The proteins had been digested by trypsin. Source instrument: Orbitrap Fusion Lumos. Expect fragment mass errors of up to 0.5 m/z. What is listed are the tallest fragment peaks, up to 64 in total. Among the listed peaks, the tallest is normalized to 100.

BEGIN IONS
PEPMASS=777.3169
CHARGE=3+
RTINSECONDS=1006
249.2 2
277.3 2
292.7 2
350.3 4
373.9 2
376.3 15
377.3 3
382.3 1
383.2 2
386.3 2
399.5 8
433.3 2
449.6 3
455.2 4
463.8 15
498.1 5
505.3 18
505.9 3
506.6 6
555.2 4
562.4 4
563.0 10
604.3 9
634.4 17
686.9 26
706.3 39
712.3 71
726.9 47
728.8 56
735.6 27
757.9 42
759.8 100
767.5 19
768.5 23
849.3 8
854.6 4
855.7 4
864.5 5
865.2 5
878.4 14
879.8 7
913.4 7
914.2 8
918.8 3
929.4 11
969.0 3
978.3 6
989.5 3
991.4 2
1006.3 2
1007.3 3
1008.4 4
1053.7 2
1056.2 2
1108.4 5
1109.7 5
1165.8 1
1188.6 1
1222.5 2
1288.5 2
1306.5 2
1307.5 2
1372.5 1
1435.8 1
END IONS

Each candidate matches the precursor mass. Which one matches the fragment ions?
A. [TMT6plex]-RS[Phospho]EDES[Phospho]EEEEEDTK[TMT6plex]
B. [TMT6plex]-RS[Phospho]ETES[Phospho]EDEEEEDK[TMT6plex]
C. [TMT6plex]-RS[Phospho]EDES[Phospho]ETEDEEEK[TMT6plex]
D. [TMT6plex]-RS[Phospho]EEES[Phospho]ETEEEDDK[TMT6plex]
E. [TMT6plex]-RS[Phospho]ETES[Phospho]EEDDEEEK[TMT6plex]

Candidate C.

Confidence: 99%
Peaks accounted for: b9(2+) at 726.9; b10-98(2+) at 735.6; y10(2+) at 767.5; y2 at 505.3; y3 at 634.4; y1 at 376.3; b5(2+) at 463.8; y5 at 878.4; b7-98(2+) at 563.0; b4(2+) at 399.5; b12(2+) at 913.4; b12-98(2+) at 864.5; b6-98(2+) at 498.1; y7 at 1108.4; b2-98 at 455.2; b4-98(2+) at 350.3; y6-18 at 989.5; b13-18(2+) at 969.0; y6 at 1007.3; y1+i at 377.3; b7 at 1222.5; b3-98(2+) at 292.7; b1 at 386.3